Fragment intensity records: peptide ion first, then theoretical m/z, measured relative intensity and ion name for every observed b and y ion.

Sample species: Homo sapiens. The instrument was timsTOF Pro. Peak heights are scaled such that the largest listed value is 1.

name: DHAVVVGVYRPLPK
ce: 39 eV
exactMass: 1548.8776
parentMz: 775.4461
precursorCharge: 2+
(253.093) 0.40 (b2)
(324.130) 0.73 (b3)
(423.199) 0.56 (b4)
(522.267) 1.00 (b5)
(621.336) 0.61 (b6)
(773.467) 0.45 (y6)
(872.535) 0.21 (y7)
(929.557) 0.44 (y8)
(1028.625) 0.47 (y9)
(1096.590) 0.18 (b10)
(1127.693) 0.08 (y10)
(1226.762) 0.34 (y11)
(1297.799) 0.34 (y12)
$$$$

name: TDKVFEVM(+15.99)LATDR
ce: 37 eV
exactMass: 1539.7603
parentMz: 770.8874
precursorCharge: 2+
(345.177) 0.57 (b3)
(391.194) 0.51 (y3)
(444.245) 1.00 (b4)
(462.231) 0.31 (y4)
(575.315) 0.48 (y5)
(591.314) 0.22 (b5)
(720.356) 0.98 (b6)
(722.350) 0.51 (y6)
(819.425) 0.45 (b7)
(821.419) 0.75 (y7)
(950.461) 0.55 (y8)
(966.460) 0.48 (b8)
(1097.530) 0.62 (y9)
(1196.598) 0.07 (y10)
(1251.629) 0.08 (b11)
$$$$

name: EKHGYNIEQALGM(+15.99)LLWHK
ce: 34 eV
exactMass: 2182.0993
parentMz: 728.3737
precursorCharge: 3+
(284.172) 0.50 (y2)
(395.204) 0.15 (b3)
(421.711) 0.61 (b7 2+)
(450.742) 0.44 (y7 2+)
(452.225) 0.34 (b4)
(470.251) 1.00 (y3)
(486.233) 0.25 (b8 2+)
(507.284) 0.57 (y8 2+)
(542.802) 0.30 (y9 2+)
(550.262) 0.34 (b9 2+)
(583.335) 0.21 (y4)
(585.781) 0.56 (b10 2+)
(606.832) 0.25 (y10 2+)
(615.289) 0.17 (b5)
(642.323) 0.22 (b11 2+)
(670.833) 0.28 (b12 2+)
(671.353) 0.39 (y11 2+)
(696.419) 0.33 (y5)
(727.895) 0.27 (y12 2+)
(729.331) 0.27 (b6)
(744.351) 0.17 (b13 2+)
(842.416) 0.28 (b7)
(843.455) 0.23 (y6)
(857.435) 0.21 (b15 2+)
(894.959) 0.44 (y15 2+)
(900.476) 0.35 (y7)
(950.475) 0.42 (b16 2+)
(963.488) 0.35 (y16 2+)
(971.458) 0.11 (b8)
(1013.560) 0.16 (y8)
(1019.004) 0.23 (b17 2+)
(1084.597) 0.14 (y9)
(1099.517) 0.21 (b9)
(1170.554) 0.19 (b10)
(1212.656) 0.06 (y10)
(1283.638) 0.04 (b11)
(1341.698) 0.04 (y11)
$$$$

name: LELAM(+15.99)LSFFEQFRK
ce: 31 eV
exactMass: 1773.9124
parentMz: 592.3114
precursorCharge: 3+
(303.214) 0.16 (y2)
(427.255) 0.20 (b4)
(450.282) 0.07 (y3)
(578.341) 0.34 (y4)
(674.840) 1.00 (y10 2+)
(707.383) 0.31 (y5)
(710.358) 0.36 (y11 2+)
(831.421) 0.35 (y13 2+)
(854.452) 0.40 (y6)
(1001.520) 0.48 (y7)
(1088.552) 0.06 (y8)
$$$$

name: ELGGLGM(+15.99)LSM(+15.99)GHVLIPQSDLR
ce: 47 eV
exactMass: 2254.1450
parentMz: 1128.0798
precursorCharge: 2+
(288.203) 0.95 (y2)
(618.321) 0.58 (y5)
(715.373) 1.00 (y6)
(828.457) 0.47 (y7)
(941.541) 0.45 (y8)
(1021.469) 0.32 (b10)
(1040.610) 0.16 (y9)
(1540.786) 0.71 (b15)
$$$$

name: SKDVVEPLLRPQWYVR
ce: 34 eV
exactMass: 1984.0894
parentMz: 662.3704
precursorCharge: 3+
(216.134) 0.22 (b2)
(274.187) 0.16 (y2)
(331.161) 0.38 (b3)
(430.230) 0.42 (b4)
(437.251) 0.16 (y3)
(502.775) 0.10 (y7 2+)
(529.298) 0.30 (b5)
(559.317) 0.33 (y8 2+)
(569.335) 0.12 (b10 2+)
(615.859) 0.10 (y9 2+)
(623.330) 0.15 (y4)
(658.341) 0.16 (b6)
(664.385) 0.70 (y10 2+)
(681.891) 0.15 (b12 2+)
(728.907) 0.55 (y11 2+)
(751.389) 0.12 (y5)
(755.393) 0.10 (b7)
(778.441) 0.77 (y12 2+)
(827.975) 0.41 (y13 2+)
(848.441) 0.14 (y6)
(885.489) 1.00 (y14 2+)
(1004.542) 0.07 (y7)
(1117.626) 0.03 (y8)
(1327.763) 0.08 (y10)
$$$$

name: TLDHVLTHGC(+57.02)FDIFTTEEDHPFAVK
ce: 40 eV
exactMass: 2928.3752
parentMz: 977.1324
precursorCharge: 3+
(330.166) 0.96 (b3)
(467.225) 0.31 (b4)
(561.340) 0.46 (y5)
(566.293) 0.22 (b5)
(567.772) 0.73 (b10 2+)
(586.783) 0.44 (y10 2+)
(641.306) 0.43 (b11 2+)
(698.819) 0.44 (b12 2+)
(780.425) 0.10 (b7)
(942.468) 0.54 (y8)
(974.505) 1.00 (b9)
(978.446) 0.59 (y16 2+)
(1006.957) 0.52 (y17 2+)
(1071.510) 0.39 (y9)
(1075.486) 0.60 (y18 2+)
(1116.499) 0.34 (b19 2+)
(1185.029) 0.38 (b20 2+)
(1233.555) 0.34 (b21 2+)
(1273.606) 0.09 (y11)
(1307.089) 0.64 (b22 2+)
(1342.608) 0.24 (b23 2+)
(1392.142) 0.61 (b24 2+)
(1420.674) 0.26 (y12)
$$$$

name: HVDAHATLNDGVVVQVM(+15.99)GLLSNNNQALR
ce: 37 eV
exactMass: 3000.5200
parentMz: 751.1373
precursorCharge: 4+
(237.135) 0.07 (b2)
(280.632) 0.26 (b5 2+)
(288.203) 0.14 (y2)
(359.240) 0.18 (y3)
(366.675) 0.23 (b7 2+)
(423.199) 0.09 (b4)
(480.238) 0.16 (b9 2+)
(487.299) 0.21 (y4)
(537.752) 0.27 (b10 2+)
(560.258) 0.17 (b5)
(566.263) 0.22 (b11 2+)
(601.342) 0.04 (y5)
(615.797) 1.00 (b12 2+)
(665.331) 0.27 (b13 2+)
(673.846) 0.17 (y12 2+)
(715.385) 0.07 (y6)
(723.380) 0.21 (y13 2+)
(778.894) 0.15 (b15 2+)
(787.409) 0.19 (y14 2+)
(828.429) 0.14 (b16 2+)
(829.427) 0.07 (y7)
(845.426) 0.16 (b8)
(901.946) 0.29 (b17 2+)
(916.460) 0.22 (y8)
(959.469) 0.13 (b9)
(1029.544) 0.23 (y9)
(1142.628) 0.04 (y10)
(1199.649) 0.17 (y11)
(1230.586) 0.11 (b12)
(1329.655) 0.10 (b13)
(1346.684) 0.03 (y12)
$$$$